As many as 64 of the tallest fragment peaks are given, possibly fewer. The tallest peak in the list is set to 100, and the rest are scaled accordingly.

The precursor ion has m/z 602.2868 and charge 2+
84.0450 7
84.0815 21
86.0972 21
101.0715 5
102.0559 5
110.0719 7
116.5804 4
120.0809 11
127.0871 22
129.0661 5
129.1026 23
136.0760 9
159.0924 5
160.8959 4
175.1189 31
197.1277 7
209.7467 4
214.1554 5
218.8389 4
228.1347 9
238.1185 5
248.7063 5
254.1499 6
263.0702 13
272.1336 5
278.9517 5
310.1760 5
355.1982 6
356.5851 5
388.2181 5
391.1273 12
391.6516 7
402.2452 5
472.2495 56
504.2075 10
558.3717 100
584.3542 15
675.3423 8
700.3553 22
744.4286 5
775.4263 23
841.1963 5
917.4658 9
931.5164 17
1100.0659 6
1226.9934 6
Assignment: M[+15.9949]DQILDPAER (0.99)
Chemical formula: C49H82N14O19S | Error: -0.9 ppm | Bonds covered: 5 of 9 | Source protein: GTPase Obg (obg, Q9HVL8) | Order taken from the database: M1-D2, L5-D6, P7-E9
Marked peaks:
| m/z | ion |
|---|---|
| 84.0450 | immonium E-H2O |
| 86.0972 | immonium L/I |
| 101.0715 | immonium Q |
| 102.0559 | immonium E |
| 175.1189 | y1+ |
| 263.0702 | b2+ |
| 391.1273 | b3+ |
| 472.2495 | y4+ |
| 504.2075 | b4+ |
| 700.3553 | y6+ |

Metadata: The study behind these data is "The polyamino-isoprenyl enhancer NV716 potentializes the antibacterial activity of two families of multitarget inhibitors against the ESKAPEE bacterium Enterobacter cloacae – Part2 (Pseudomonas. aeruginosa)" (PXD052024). The sample is from Pseudomonas aeruginosa BWHPSA046. Lysate (1 mg/mL) incubated with CyC32yne 200 µM or DMSO overnight; click reaction with desthiobiotin-PEG3-azide; acetone precipitation; streptavidin enrichment; in-gel trypsin digestion; nanoLC-MS/MS on Q Exactive Plus (HCD). The sample: strain: PAO1; material: total cell lysate; extract: streptavidin enrichment of desthiobiotin-clicked proteins. Protease: trypsin. Measurements were performed with Q Exactive Plus as the instrument. The software merged each recognised isotope cluster into one peak at charge 1.